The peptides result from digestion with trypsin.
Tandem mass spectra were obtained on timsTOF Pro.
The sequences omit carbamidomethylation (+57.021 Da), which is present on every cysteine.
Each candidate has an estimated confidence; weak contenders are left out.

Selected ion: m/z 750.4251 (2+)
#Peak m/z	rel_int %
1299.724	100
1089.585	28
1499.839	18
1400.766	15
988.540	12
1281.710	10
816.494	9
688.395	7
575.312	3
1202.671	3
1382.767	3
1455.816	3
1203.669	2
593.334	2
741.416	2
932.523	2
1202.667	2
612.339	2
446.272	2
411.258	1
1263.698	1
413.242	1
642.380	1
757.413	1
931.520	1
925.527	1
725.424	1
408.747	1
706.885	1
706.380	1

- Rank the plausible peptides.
  VTPLTGDKLELGTR
Match confidence: near certain
Alternative assignments: none found

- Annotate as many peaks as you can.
  408.747 = y7 2+; 411.258 = b4; 446.272 = y4; 575.312 = y5; 688.395 = y6; 741.416 = precursor-H2O 2+; 816.494 = y7; 925.527 = b9; 931.520 = y8; 988.540 = y9; 1089.585 = y10; 1202.671 = y11; 1203.669 = y11 13C; 1281.710 = y12-H2O; 1299.724 = y12; 1382.767 = y13-H2O; 1400.766 = y13; 1499.839 = precursor

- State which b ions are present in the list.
  b4 and b9.

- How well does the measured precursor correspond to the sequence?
  The error is +0.1 ppm relative to the theoretical m/z of 750.4250.